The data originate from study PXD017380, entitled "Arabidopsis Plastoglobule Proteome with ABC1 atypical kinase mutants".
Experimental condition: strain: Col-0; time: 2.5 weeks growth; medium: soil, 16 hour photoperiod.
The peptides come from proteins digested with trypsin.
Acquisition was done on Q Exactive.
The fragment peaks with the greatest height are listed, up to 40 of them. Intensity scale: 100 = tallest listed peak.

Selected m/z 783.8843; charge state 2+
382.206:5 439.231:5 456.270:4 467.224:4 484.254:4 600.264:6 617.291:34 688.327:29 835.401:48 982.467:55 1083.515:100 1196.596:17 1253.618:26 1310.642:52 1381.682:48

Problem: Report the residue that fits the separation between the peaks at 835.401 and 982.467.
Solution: Measured gap 147.066 versus residue mass 147.068: a match to phenylalanine (F).

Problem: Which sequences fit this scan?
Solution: GQAGGLTFFAPSEER
Probability correct: 0.99
Other possibilities: none found

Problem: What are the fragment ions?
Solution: [(617.291, "y5"), (688.327, "y6 +A"), (835.401, "y7 +F"), (982.467, "y8 +F"), (1083.515, "y9 +T"), (1196.596, "y10 +L"), (1253.618, "y11 +G"), (1310.642, "y12 +G"), (1381.682, "y13 +A"), (484.254, "b6"), (600.264, "y5-NH3"), (467.224, "b6-NH3")]

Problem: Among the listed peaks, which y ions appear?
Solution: y5, y6, y7, y8, y9, y10, y11, y12 and y13.

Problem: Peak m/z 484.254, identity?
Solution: m/z 484.254 corresponds to b6, i.e. the first 6 residues (GQAGGL), charge 1+.